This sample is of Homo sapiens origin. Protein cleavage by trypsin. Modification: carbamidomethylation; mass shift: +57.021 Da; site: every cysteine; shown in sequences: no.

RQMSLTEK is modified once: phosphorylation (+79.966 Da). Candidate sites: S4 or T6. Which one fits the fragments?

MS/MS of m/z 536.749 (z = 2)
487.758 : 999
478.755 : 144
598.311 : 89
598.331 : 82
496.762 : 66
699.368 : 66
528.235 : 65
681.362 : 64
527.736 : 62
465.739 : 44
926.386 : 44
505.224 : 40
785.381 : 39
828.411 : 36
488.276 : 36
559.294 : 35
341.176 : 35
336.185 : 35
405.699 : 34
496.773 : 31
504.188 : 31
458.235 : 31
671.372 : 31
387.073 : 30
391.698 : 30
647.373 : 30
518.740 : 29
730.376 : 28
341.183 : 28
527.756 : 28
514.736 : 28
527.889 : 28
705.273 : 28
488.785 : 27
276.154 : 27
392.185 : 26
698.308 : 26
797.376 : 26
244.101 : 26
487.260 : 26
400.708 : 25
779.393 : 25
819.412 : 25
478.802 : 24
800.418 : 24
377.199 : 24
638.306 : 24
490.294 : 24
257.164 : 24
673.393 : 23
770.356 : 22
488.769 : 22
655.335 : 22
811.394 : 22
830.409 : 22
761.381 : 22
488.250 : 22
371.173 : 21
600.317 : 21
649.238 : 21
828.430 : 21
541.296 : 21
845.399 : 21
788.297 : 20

Position of the modification: S4. Written out: RQMS(ph)LTEK. The evidence from y3 at 377.199 and y4 at 490.294 fits S4 and not T6.

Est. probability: 95%
Peak assignments:
487.76 → precursor-98(2+)
598.31 → b5-98
699.37 → b6-98
528.24 → precursor-17(2+)
527.74 → precursor-18(2+)
926.39 → b7
828.41 → b7-98
276.15 → y2
377.20 → y3
490.29 → y4